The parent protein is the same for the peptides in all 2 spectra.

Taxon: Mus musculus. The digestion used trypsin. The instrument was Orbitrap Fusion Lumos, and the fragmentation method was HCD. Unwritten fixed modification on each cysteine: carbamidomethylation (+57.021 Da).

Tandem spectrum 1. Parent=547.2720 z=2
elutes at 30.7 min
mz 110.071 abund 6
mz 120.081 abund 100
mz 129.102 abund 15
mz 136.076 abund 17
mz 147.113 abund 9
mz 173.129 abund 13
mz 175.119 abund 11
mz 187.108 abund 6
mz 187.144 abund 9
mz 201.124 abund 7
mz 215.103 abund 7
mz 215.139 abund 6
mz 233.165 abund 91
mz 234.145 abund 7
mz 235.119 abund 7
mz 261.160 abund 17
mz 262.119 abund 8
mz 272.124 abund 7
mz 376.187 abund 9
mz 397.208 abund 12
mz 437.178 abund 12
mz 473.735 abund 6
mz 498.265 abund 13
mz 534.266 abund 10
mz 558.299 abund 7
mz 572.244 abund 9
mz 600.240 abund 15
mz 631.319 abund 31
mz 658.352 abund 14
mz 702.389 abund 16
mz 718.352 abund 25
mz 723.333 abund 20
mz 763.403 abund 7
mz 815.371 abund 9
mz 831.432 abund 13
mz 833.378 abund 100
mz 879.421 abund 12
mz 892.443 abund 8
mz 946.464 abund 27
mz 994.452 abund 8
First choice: FLDSPHYSK
Confidence: 99%
Annotation: Imm-H 110.071, Imm-F 120.081, y1-H2O 129.102, Imm-Y 136.076, y1 147.113, a2 233.165, y2 234.145, int(PH) 235.119, b2 261.160, b3 376.187, y3 397.208, int(DSPH) 437.178, y8^2 473.735, y4 534.266, y5 631.319, y6 718.352, y7-H2O 815.371, y7 833.378, y8 946.464
Probable co-eluting peptide: VDGVSDICTK (2+, m/z 547.26): b2 215.103, b3 272.124, y6 723.333, y8 879.421, y9 994.452

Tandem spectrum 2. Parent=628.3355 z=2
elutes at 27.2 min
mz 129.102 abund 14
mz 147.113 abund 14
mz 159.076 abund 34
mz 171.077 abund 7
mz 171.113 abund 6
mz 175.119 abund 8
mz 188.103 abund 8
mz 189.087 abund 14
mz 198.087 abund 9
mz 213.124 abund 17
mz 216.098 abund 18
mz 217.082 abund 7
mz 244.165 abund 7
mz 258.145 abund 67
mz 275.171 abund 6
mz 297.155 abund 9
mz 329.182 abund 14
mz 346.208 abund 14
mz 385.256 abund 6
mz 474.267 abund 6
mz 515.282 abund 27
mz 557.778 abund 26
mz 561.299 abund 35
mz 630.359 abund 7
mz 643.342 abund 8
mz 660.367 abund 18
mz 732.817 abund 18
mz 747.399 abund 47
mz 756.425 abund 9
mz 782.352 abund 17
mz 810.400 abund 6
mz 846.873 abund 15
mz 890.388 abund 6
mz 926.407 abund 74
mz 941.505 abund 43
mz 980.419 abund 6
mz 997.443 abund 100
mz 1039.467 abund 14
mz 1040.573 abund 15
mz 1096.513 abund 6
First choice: NTVGQLQPSSPK
Confidence: 99%
Annotation: y1-H2O 129.102, y1 147.113, a2 188.103, b2-H2O 198.087, b2 216.098, y2 244.165, int(TVG) 258.145, b3-H2O 297.155, y5 515.282, y6 643.342, y7 756.425, y9 941.505, y10 1040.573

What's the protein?
Eukaryotic translation initiation factor 2-alpha kinase 3 (Eif2ak3, Q9Z2B5).

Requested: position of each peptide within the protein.
FLDSPHYSK (496-504), NTVGQLQPSSPK (868-879).

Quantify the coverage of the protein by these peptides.
They account for 21 of the protein's 1114 residues (2%).